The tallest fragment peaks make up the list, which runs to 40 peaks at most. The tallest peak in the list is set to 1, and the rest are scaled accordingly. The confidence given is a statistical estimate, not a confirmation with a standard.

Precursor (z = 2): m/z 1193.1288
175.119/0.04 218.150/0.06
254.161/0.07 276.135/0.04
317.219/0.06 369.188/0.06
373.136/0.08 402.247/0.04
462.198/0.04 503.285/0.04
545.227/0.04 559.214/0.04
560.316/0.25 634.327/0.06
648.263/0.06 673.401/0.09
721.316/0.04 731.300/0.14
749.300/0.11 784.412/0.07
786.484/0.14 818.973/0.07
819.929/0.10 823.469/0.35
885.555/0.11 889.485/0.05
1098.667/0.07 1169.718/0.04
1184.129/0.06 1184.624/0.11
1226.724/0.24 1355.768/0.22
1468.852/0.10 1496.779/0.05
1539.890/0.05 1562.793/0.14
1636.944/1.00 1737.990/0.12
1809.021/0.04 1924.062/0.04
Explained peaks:
175.119	y1 +R
402.247	y4 +GVA
560.316	y6 +SA
673.401	y7 +I
786.484	y8 +L
885.555	y9 +V
1098.667	y11 +NV
1226.724	y13 +GA
1355.768	y14 +E
1468.852	y15 +L
1539.890	y16 +A
1636.944	y17 +P
818.973	y17++
1737.990	y18 +T
1809.021	y19 +A
1924.062	y20 +D
276.135	b3 +GFA
462.198	b5 +GE
648.263	b7 +DA
559.214	b6-H2O
731.300	b8-H2O
1184.129	p-H2O++
1184.624	p-NH3++
373.136	internal AGED
Hits:
- GFAGEDATPALEGANVVLISAGVAR [secure]
Modifications: none | Calculated mass: 2384.2336 Da | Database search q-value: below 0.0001 | Species: Photorhabdus laumondii | Observed mass: 2384.243 Da | Residues the ladder does not order: G1-A3, G4-E5, G13-A14, N15-V16, S20-A21, G22-A24

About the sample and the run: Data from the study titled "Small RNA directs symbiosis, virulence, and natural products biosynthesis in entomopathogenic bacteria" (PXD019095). Biological source: Photorhabdus laumondii. Peptides were produced with trypsin as the protease. Spectra from Q Exactive.